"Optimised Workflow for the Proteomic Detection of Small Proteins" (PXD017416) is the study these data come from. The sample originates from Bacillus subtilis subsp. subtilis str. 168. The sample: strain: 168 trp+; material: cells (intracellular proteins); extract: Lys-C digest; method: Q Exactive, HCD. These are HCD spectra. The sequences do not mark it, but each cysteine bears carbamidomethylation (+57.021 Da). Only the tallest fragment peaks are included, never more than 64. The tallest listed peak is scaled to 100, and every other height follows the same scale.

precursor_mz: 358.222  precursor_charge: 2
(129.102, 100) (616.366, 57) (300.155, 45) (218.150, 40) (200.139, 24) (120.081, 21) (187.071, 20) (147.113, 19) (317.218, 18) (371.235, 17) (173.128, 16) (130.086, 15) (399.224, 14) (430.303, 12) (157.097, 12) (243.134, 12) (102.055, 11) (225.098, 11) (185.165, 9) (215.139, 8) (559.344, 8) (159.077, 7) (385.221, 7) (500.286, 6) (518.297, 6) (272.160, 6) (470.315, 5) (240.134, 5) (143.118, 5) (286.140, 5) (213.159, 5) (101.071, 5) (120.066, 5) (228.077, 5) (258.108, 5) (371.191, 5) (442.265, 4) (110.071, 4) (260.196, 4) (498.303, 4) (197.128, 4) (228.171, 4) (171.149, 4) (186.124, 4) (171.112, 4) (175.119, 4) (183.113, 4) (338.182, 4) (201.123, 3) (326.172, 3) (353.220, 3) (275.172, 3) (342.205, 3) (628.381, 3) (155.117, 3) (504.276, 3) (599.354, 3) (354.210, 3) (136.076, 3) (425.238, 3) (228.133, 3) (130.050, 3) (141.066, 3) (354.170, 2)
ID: VGELVAK
Match probability: 99%
Also possible: n/a
Matched intensity: 68%
Backbone bonds with an ion: 6 of 6
Observed mass: 714.429 Da
Annotation: a2 129.102, y6 616.366, int(GEL) 300.155, y2 218.150, y2-H2O 200.139, int(GE) 187.071, y1 147.113, y3 317.218, y1-NH3 130.086, b4 399.224, y4 430.303, b2 157.097, int(EL) 243.134, E immonium 102.055, int(LV-CO) 185.165, int(EL-CO) 215.139, y5 559.344, int(GE-CO) 159.077, int(VA-CO) 143.118, b3 286.140, int(LV) 213.159, int(VA) 171.112, y2-NH3 201.123